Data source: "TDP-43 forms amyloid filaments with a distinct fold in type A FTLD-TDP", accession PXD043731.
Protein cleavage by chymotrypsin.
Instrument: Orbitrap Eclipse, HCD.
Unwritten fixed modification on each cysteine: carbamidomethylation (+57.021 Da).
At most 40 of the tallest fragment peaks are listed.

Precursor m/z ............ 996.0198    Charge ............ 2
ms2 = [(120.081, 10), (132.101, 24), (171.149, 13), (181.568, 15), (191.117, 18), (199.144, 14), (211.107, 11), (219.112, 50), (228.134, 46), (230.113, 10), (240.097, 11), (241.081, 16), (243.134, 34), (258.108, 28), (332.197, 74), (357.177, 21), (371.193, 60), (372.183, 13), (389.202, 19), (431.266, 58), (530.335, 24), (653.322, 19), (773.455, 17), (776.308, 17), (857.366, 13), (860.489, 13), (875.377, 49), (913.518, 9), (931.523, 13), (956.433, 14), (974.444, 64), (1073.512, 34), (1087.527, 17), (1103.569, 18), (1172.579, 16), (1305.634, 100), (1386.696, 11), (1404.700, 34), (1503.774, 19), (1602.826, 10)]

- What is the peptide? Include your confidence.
  AFIVVKDSAGDSDVVVQEL, probability 0.99

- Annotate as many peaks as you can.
  b13 at 1305.63; b3 at 332.20; y3-H2O at 371.19; b4 at 431.27; b2 at 219.11; int VQ at 228.13; y2-H2O at 243.13; b14 at 1404.70; int QE at 258.11; y1 at 132.10; b5 at 530.34; int VQE at 357.18; y3 at 389.20; b15 at 1503.77; b13++ at 653.32; a2 at 191.12; b11 at 1103.57; b7 at 773.46; int VV at 199.14; b8 at 860.49; b9 at 931.52; int VV-CO at 171.15; int QE-H2O at 240.10; b14-H2O at 1386.70; int QE-CO at 230.11; b16 at 1602.83; imm F at 120.08; b9-H2O at 913.52

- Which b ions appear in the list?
  b2, b3, b4, b5, b7, b8, b9, b11, b13, b14, b15 and b16.

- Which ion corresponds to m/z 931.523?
  The ion observed at m/z 931.523 is b9. It represents the first 9 residues (AFIVVKDSA), charge 1+.